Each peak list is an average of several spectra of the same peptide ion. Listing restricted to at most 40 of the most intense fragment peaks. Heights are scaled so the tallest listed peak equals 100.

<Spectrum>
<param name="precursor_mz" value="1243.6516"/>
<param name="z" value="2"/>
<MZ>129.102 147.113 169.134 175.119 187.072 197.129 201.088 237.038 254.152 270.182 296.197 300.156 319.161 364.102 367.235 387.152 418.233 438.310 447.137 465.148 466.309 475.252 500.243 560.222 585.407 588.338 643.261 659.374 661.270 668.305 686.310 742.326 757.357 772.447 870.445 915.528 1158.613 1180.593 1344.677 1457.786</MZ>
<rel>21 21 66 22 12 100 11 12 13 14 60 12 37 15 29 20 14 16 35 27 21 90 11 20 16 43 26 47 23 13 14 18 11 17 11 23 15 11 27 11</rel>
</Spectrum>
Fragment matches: 147.113 y1 | 319.161 y3 | 418.233 y4 | 475.252 y5 | 588.338 y6 | 659.374 y7 | 1158.613 y14 | 1344.677 y16 | 129.102 y1-H2O | 254.152 int. GVP | 270.182 int. VIG | 296.197 int. VPV | 300.156 int. IGE
Likeliest peptide: [Benzoyl]-LGVPVVC[Carbamidomethyl]TVIGEGGSGGALAIGVGDK [good, 90%]
Elemental formula: C110H180N28O35S
Cleavages seen: 8 of 25
Protein match: Acetyl-coenzyme A carboxylase carboxyl transferase subunit alpha (accA, P0ABD5)
Species: Escherichia coli
Order not shown by the fragments: L1-I10, G11-E12, G13-L19, G24-D25

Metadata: Source species: Escherichia coli. Ions fragmented via HCD.